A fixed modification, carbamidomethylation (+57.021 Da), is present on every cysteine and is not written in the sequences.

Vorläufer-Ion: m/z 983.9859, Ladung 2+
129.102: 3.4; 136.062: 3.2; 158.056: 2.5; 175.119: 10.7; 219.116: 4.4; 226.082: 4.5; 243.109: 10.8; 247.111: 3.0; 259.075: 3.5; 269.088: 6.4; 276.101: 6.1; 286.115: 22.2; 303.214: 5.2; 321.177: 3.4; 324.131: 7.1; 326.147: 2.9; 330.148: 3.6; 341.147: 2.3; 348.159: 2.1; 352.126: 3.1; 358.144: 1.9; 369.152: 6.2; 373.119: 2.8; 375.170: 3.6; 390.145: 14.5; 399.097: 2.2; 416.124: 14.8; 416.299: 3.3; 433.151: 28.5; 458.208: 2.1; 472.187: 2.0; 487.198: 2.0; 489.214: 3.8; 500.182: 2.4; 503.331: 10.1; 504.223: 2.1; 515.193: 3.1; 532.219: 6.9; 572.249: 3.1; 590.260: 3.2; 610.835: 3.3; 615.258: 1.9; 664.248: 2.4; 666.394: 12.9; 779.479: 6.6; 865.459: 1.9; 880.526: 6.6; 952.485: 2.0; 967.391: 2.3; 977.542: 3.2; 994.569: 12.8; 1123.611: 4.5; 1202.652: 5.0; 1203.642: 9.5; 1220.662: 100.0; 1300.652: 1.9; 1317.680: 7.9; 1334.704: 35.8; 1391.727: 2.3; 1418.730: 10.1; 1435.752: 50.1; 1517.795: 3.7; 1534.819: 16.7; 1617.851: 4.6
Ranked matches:
  [Acetyl]-N[Deamidated]QM[Oxidation]VTNPENTIYSIKR - 0.80
  [Acetyl]-NQ[Deamidated]M[Oxidation]VTNPENTIYSIKR - 0.20
The doubt is over which residue is modified.
Observed mass: 1965.957 Da
Ions assigned for the leading candidate: 175.119 is y1; 303.214 is y2; 416.299 is y3; 503.331 is y4; 666.394 is y5; 779.479 is y6; 880.526 is y7; 994.569 is y8; 1123.611 is y9; 1220.662 is y10; 610.835 is y10++; 1334.704 is y11; 1435.752 is y12; 1534.819 is y13; 977.542 is y8-NH3; 1202.652 is y10-H2O; 1203.642 is y10-NH3; 1317.680 is y11-NH3; 1418.730 is y12-NH3; 1517.795 is y13-NH3; 1617.851 is y14-CH4SO; 219.116 is internal-M[Oxidation]V-CO; 247.111 is internal-M[Oxidation]V; 276.101 is internal-QM[Oxidation]; 330.148 is internal-M[Oxidation]VT-H2O; 341.147 is internal-NPE; 348.159 is internal-M[Oxidation]VT; 375.170 is internal-QM[Oxidation]V

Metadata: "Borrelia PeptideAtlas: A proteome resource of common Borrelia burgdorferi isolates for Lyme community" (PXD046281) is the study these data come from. Species: Borreliella burgdorferi. Recorded for this sample: run type: fraction series; strain: B31-5A4; extract: total proteome, high pH reversed-phase fractionation; fraction: fraction 6.